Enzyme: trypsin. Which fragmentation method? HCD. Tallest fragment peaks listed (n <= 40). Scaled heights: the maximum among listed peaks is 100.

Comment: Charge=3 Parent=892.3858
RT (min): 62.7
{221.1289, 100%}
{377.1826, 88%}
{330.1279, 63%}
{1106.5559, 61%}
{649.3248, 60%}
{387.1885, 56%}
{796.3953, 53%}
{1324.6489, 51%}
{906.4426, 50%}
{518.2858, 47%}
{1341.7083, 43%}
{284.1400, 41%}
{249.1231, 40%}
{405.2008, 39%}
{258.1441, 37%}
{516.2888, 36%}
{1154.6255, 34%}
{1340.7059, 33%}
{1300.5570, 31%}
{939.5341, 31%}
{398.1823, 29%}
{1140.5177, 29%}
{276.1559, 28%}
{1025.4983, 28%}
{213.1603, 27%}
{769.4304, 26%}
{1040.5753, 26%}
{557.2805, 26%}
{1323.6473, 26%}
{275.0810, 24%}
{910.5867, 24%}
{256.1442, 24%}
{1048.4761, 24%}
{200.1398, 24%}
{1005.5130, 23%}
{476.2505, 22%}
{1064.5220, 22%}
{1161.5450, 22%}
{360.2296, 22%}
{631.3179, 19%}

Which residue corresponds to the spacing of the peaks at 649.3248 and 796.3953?
The spacing of 147.0705 matches phenylalanine (F), whose residue mass is 147.0684.

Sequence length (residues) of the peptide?
The peptide is 22 residues long.

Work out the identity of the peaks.
a2: 221.1289
b2: 249.1231
PW-CO internal: 256.1442
y2-H2O: 258.1441
NC(cam) internal: 275.0810
y2: 276.1559
PW internal: 284.1400
b3: 377.1826
y3-H2O: 387.1885
NPW internal: 398.1823
y3: 405.2008
b4: 476.2505
y4: 518.2858
y5-H2O: 631.3179
y5: 649.3248
y6: 796.3953
y7-H2O: 906.4426
y8: 1025.4983
y9: 1140.5177
y10: 1300.5570

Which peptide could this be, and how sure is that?
TFQVGGNPWNC(cam)NC(cam)DTQFMLEEK [99%]
Further peaks fit a co-eluting peptide: DDVIWNTAVVISHTGR (2+, m/z 891.96): b3 330.1279, y5 557.2805, y7 769.4304, y9 939.5341, y11 1154.6255, y12 1340.7059